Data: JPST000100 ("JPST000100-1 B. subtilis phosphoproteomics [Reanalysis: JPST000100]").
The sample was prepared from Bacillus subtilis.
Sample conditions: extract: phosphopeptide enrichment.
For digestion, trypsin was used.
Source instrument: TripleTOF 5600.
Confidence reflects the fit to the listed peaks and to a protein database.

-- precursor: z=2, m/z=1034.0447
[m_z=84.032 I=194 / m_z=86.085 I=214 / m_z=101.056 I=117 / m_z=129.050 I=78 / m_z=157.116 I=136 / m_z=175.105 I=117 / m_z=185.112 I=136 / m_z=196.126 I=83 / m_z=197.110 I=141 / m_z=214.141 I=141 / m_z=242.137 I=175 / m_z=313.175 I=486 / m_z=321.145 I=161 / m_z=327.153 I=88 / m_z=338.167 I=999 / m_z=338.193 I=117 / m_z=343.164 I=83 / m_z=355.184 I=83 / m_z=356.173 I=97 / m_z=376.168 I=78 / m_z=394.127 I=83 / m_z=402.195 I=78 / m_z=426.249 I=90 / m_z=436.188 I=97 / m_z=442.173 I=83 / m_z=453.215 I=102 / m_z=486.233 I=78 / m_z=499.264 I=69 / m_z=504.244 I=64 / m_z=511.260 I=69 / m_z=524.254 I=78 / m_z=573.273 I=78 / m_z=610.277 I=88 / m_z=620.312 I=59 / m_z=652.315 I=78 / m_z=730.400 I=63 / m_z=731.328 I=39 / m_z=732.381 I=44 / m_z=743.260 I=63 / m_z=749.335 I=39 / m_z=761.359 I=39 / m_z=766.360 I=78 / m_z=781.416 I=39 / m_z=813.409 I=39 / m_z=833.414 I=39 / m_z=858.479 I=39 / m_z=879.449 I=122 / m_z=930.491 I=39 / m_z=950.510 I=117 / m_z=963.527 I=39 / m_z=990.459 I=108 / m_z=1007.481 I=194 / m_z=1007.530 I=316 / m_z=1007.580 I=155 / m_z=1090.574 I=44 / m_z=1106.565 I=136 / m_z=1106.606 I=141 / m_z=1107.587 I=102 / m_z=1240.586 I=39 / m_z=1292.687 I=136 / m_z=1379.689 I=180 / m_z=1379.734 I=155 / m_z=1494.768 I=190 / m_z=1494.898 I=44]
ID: AIQIFDSWVGALNQADYR - 0.90
Molecular formula: C94H139N25O28 | Monoisotopic mass: 2066.0221 Da | Bonds covered: 8 of 17 | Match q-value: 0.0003 | Source protein: Uroporphyrinogen decarboxylase (hemE, P32395) | Organism: Bacillus subtilis | Precursor neutral mass: 2066.075 Da | Stretches of unproven order: A1-D6, S7-W8, V9-A11, Y17-R18
Annotated peaks:
[m_z=84.032 I=194 ion=? / m_z=86.085 I=214 ion=? / m_z=101.056 I=117 ion=? / m_z=129.050 I=78 ion=? / m_z=157.116 I=136 ion=? / m_z=175.105 I=117 ion=? / m_z=185.112 I=136 ion=? / m_z=196.126 I=83 ion=? / m_z=197.110 I=141 ion=? / m_z=214.141 I=141 ion=? / m_z=242.137 I=175 ion=? / m_z=313.175 I=486 ion=? / m_z=321.145 I=161 ion=? / m_z=327.153 I=88 ion=? / m_z=338.167 I=999 ion=? / m_z=338.193 I=117 ion=y2 / m_z=343.164 I=83 ion=? / m_z=355.184 I=83 ion=? / m_z=356.173 I=97 ion=? / m_z=376.168 I=78 ion=? / m_z=394.127 I=83 ion=? / m_z=402.195 I=78 ion=? / m_z=426.249 I=90 ion=? / m_z=436.188 I=97 ion=y3-NH3 / m_z=442.173 I=83 ion=? / m_z=453.215 I=102 ion=y3 / m_z=486.233 I=78 ion=? / m_z=499.264 I=69 ion=? / m_z=504.244 I=64 ion=? / m_z=511.260 I=69 ion=? / m_z=524.254 I=78 ion=y4 / m_z=573.273 I=78 ion=? / m_z=610.277 I=88 ion=? / m_z=620.312 I=59 ion=? / m_z=652.315 I=78 ion=y5 / m_z=730.400 I=63 ion=? / m_z=731.328 I=39 ion=? / m_z=732.381 I=44 ion=? / m_z=743.260 I=63 ion=? / m_z=749.335 I=39 ion=y6-NH3 / m_z=761.359 I=39 ion=? / m_z=766.360 I=78 ion=y6 / m_z=781.416 I=39 ion=? / m_z=813.409 I=39 ion=? / m_z=833.414 I=39 ion=? / m_z=858.479 I=39 ion=? / m_z=879.449 I=122 ion=y7 / m_z=930.491 I=39 ion=? / m_z=950.510 I=117 ion=? / m_z=963.527 I=39 ion=? / m_z=990.459 I=108 ion=? / m_z=1007.481 I=194 ion=? / m_z=1007.530 I=316 ion=? / m_z=1007.580 I=155 ion=? / m_z=1090.574 I=44 ion=? / m_z=1106.565 I=136 ion=y10 / m_z=1106.606 I=141 ion=? / m_z=1107.587 I=102 ion=? / m_z=1240.586 I=39 ion=? / m_z=1292.687 I=136 ion=? / m_z=1379.689 I=180 ion=y12 / m_z=1379.734 I=155 ion=? / m_z=1494.768 I=190 ion=? / m_z=1494.898 I=44 ion=?]